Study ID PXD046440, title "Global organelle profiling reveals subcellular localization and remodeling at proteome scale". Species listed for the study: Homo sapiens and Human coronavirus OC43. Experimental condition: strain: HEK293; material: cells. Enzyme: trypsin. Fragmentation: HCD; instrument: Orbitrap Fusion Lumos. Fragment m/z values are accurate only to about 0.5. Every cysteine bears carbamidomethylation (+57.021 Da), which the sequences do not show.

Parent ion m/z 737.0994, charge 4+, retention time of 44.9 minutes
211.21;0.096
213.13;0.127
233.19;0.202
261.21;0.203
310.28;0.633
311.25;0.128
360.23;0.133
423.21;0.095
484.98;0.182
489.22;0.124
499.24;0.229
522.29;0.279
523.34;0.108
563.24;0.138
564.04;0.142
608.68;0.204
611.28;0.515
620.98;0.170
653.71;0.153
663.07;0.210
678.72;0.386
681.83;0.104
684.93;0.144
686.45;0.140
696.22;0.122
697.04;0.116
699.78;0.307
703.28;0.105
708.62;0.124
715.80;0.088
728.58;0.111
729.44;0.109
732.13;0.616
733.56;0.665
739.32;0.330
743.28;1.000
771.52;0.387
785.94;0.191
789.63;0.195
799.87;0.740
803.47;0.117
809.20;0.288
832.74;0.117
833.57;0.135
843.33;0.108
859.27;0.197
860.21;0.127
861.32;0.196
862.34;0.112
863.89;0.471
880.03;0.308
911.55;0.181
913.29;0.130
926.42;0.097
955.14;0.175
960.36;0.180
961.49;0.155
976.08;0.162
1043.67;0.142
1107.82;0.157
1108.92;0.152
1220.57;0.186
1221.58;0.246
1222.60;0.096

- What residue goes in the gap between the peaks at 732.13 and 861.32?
  Observed 129.19, residue mass 129.04, matched to glutamate (E).

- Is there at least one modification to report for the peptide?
  No modifications to list.

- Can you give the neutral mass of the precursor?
  M = (m/z − 1.00728) × 4 = 2944.368 Da.

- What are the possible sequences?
  DRWMNVGHEDDELKPYVEPLPDYK
Estimated probability: 99%
Could also be: nothing close

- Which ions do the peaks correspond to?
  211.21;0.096 ?
213.13;0.127 y3++
233.19;0.202 ?
261.21;0.203 ?
310.28;0.633 y2
311.25;0.128 ?
360.23;0.133 ?
423.21;0.095 ?
484.98;0.182 ?
489.22;0.124 ?
499.24;0.229 ?
522.29;0.279 y4
523.34;0.108 y4 isotope
563.24;0.138 ?
564.04;0.142 ?
608.68;0.204 ?
611.28;0.515 ?
620.98;0.170 b10++
653.71;0.153 ?
663.07;0.210 ?
678.72;0.386 b11++
681.83;0.104 ?
684.93;0.144 ?
686.45;0.140 ?
696.22;0.122 ?
697.04;0.116 ?
699.78;0.307 ?
703.28;0.105 b5
708.62;0.124 ?
715.80;0.088 ?
728.58;0.111 ?
729.44;0.109 ?
732.13;0.616 y6
733.56;0.665 ?
739.32;0.330 ?
743.28;1.000 b12++
771.52;0.387 ?
785.94;0.191 ?
789.63;0.195 ?
799.87;0.740 ?
803.47;0.117 ?
809.20;0.288 ?
832.74;0.117 ?
833.57;0.135 ?
843.33;0.108 y7-H2O
859.27;0.197 b7
860.21;0.127 b7 isotope
861.32;0.196 y7
862.34;0.112 y7 isotope
863.89;0.471 ?
880.03;0.308 ?
911.55;0.181 ?
913.29;0.130 ?
926.42;0.097 ?
955.14;0.175 ?
960.36;0.180 y8
961.49;0.155 ?
976.08;0.162 ?
1043.67;0.142 ?
1107.82;0.157 b18++
1108.92;0.152 ?
1220.57;0.186 y10
1221.58;0.246 ?
1222.60;0.096 ?